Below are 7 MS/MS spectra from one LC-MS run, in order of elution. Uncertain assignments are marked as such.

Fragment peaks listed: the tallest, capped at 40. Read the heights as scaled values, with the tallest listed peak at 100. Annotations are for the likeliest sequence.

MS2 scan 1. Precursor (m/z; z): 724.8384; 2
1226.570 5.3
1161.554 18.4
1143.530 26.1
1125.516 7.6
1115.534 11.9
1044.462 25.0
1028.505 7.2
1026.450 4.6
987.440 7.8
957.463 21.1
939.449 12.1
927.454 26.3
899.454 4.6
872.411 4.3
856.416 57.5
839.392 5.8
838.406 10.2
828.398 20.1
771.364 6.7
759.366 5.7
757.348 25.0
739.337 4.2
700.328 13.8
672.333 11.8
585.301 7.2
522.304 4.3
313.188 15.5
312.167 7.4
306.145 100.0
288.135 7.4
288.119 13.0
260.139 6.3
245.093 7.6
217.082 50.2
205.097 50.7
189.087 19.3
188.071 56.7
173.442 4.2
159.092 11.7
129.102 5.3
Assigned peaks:
- 159.09: immonium W
- 189.09: a2
- 205.10: y1
- 217.08: b2
- 288.12: b3
- 288.14: y2-H2O
- 306.15: y2
- 313.19: int. PSK
- 585.30: int. PSKGSQ
- 872.41: b9
- 987.44: b10
- 1026.45: b11-H2O
- 1044.46: b11
- 1115.53: a12
- 1125.52: b12-H2O
- 1143.53: b12
- 1161.55: y11
- 1226.57: b13-H2O
Possible identities:
  SEAPSKGSQDGVTW | secure
Elemental formula: C61H93N17O24
Bonds covered: 7 of 13
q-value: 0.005

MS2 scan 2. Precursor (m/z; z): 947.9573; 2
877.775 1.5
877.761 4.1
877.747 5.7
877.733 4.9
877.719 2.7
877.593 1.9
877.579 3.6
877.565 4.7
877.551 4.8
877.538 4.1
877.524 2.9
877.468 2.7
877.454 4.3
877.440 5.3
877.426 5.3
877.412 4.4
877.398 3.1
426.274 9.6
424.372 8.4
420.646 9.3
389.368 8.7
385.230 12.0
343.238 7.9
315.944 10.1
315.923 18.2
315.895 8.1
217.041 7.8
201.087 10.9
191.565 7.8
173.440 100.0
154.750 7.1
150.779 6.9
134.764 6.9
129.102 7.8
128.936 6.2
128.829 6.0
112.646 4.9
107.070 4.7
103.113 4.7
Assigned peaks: none made
Possible identities: unknown

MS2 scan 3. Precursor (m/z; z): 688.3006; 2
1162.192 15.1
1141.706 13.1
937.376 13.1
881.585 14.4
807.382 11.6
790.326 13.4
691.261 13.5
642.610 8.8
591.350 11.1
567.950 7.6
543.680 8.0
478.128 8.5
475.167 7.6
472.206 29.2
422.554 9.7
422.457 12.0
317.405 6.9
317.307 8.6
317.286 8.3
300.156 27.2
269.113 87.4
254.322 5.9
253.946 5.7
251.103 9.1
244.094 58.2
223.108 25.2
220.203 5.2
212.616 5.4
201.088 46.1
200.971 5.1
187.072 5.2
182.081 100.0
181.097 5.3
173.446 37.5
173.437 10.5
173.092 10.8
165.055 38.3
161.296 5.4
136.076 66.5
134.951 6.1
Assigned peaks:
- 136.08: immonium Y
- 173.09: a2
- 182.08: y1
- 187.07: int. DA
- 201.09: b2
- 251.10: y2-H2O
- 269.11: y2
- 300.16: b3
- 475.17: int. TEED
- 937.38: b8
Possible identities:
  AEVYTEEDAVSY | probable
Elemental formula: C60H86N12O25
Bonds covered: 5 of 11
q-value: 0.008

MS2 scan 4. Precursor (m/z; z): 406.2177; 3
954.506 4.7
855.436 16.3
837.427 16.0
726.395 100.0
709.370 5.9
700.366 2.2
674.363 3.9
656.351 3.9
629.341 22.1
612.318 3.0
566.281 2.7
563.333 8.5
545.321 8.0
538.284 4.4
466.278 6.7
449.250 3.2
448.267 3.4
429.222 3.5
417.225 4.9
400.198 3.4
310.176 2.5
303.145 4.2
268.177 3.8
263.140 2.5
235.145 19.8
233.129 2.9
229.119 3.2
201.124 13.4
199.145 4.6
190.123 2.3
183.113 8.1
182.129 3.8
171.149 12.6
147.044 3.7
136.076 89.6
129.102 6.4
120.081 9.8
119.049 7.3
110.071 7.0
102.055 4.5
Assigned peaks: none made
Possible identities: no confident match

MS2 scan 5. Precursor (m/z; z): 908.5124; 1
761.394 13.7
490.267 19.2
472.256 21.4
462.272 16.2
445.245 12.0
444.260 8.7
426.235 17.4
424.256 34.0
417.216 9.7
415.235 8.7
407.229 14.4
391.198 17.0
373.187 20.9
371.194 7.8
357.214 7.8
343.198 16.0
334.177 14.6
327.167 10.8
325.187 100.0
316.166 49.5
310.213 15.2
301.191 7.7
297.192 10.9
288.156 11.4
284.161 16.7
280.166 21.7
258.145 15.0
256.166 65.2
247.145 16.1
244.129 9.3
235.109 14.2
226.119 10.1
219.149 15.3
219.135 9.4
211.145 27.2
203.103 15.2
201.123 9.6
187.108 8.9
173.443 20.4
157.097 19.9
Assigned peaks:
- 157.10: b2
- 201.12: y2-H2O
- 219.14: y2
- 256.17: b3
- 462.27: a5
- 472.26: b5-H2O
- 490.27: b5
Possible identities:
  GVVFSVTTV | probable
  VGSVFVSTL | outside chance
  GVVSFVTTV | outside chance
Elemental formula: C42H69N9O13
Bonds covered: 4 of 8
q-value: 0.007

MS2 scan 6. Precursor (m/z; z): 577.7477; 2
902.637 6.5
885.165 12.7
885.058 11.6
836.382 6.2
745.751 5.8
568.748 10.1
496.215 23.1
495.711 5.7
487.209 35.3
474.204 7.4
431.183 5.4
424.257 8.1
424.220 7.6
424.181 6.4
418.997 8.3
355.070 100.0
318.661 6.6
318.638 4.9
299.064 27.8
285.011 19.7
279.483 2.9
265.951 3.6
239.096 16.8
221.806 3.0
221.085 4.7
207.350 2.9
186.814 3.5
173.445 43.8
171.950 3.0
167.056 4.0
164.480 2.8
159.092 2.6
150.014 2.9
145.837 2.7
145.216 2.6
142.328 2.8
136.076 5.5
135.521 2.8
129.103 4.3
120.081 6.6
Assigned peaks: none made
Possible identities: unknown

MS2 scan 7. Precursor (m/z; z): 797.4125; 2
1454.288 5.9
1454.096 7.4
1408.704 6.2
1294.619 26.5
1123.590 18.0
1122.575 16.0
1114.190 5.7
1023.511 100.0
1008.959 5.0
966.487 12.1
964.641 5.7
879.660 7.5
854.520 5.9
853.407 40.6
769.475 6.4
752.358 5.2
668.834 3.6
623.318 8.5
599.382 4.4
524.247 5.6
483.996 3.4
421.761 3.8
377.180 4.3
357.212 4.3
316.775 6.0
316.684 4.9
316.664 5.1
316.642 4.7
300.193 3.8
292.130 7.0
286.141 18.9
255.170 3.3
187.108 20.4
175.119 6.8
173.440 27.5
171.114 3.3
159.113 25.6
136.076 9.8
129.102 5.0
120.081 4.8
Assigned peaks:
- 120.08: immonium F
- 159.11: a2
- 171.11: int. LG
- 175.12: y1
- 187.11: b2
- 286.14: int. LGD
- 300.19: b3
- 357.21: b4
- 377.18: y3
- 524.25: y4
- 623.32: y5
- 752.36: y6
- 853.41: y7
- 966.49: y8
- 1023.51: y9
- 1122.58: y10
- 1294.62: y12
Possible identities:
  SVLGDVGITEVFSDR | secure
Elemental formula: C69H112N18O25
Bonds covered: 12 of 14
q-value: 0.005

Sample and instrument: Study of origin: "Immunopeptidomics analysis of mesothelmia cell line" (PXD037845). The biological material was derived from Homo sapiens. The peptides were analyzed without enzymatic digestion. Spectra were acquired on Orbitrap Fusion.